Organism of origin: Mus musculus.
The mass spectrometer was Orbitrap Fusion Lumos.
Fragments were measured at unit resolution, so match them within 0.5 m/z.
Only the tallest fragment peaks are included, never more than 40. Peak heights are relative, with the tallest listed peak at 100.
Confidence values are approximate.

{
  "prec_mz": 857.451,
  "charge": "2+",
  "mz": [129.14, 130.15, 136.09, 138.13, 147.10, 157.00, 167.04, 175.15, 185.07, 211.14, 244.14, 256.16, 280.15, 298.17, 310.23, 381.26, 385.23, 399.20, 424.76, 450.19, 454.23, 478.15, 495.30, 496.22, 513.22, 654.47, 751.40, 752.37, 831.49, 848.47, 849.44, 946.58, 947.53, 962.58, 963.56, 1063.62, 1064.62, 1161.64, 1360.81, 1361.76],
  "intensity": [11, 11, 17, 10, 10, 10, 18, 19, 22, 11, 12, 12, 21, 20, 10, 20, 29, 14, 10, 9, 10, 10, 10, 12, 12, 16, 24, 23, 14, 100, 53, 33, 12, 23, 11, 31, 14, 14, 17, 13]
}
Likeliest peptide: AALPSLTNPPSLS(ph)PIR [probable]
Modifications: phosphorylation on S13
Chemical formula: C73H125N20O25P
Monoisotopic mass: 1712.8862 Da
Matched intensity: 55%
Protein match: Huntingtin (Htt, P42859)
Observed mass: 1712.887 Da
Annotated peaks: y(1) 175.15 | b(3) 256.16 | y(3) 385.23 | y(8)-H3PO4²⁺ 424.76 | y(4)-H3PO4 454.23 | y(6)-H3PO4 or b(7) 654.47 | b(8)-NH3 or y(7)-H3PO4 751.40 | y(6) 752.37 | y(7)-H2O 831.49 | prec-H2O²⁺ 848.47 | y(8) 946.58 | y(8) isotope 947.53 | b(10) or y(9)-H3PO4 962.58 | y(10)-H3PO4 1063.62 | y(10)-H3PO4 isotope 1064.62 | y(10) 1161.64 | y(13)-H3PO4 1360.81 | y(12) 1361.76